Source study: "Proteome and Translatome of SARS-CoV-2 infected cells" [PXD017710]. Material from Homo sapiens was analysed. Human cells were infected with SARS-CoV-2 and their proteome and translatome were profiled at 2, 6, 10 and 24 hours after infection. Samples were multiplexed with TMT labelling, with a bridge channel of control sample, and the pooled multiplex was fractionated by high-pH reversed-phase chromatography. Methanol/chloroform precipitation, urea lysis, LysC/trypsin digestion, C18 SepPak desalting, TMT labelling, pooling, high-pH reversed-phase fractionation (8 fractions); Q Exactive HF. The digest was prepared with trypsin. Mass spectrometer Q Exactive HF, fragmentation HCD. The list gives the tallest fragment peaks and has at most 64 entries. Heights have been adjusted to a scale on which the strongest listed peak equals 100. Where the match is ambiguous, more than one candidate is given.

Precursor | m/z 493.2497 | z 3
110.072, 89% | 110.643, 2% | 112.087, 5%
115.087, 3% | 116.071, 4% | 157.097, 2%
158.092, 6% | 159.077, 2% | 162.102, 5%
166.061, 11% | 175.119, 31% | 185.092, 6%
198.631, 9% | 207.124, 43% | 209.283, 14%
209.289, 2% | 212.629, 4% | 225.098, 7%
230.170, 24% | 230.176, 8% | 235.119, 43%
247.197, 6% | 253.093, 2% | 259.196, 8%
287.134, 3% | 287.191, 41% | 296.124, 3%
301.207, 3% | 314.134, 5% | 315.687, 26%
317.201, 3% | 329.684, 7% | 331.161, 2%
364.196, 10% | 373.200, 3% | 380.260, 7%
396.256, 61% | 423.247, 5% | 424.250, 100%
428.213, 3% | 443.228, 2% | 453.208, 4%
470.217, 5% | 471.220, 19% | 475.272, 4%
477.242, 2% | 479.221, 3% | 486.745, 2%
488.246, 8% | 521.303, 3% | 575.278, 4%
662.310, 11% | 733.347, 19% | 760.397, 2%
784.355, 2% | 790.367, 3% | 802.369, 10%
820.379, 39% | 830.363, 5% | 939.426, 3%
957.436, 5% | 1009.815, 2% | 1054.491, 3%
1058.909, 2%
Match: [TMT6plex]-GHPHSASSPSER [near certain]
Elemental formula: C58[13C]4H97N20[15N]O21 | Intensity explained: 82% | Backbone bonds with an ion: 9 of 11 | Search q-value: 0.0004 | From protein: Condensin complex subunit 2 (NCAPH, Q15003) | Neutral mass: 1476.727 Da | Order taken from the database: P9-E11
Marked peaks:
imm(H)	110.07
imm(R-17)	112.09
internal SP-28	157.10
y(1)-17	158.09
internal SA	159.08
y(1)	175.12
internal SP	185.09
internal HP-28	207.12
b(2)^2	212.63
internal HS	225.10
intact tag	230.17
internal HP	235.12
a(1)	259.20
y(2)-17	287.13
b(1)	287.19
internal PSE-18	296.12
internal PSE	314.13
b(4)^2	329.68
b(5)-18^2	364.20
b(5)^2	373.20
a(2)	396.26
b(2)	424.25
b(7)-18^2	443.23
y(9)-18^2	470.22
y(4)-17	471.22
y(9)^2	479.22
b(8)-18^2	486.75
y(4)	488.25
b(3)	521.30
y(5)	575.28
y(6)	662.31
y(7)	733.35
y(8)-18	802.37
y(8)	820.38
y(9)-18	939.43
y(9)	957.44
y(10)	1054.49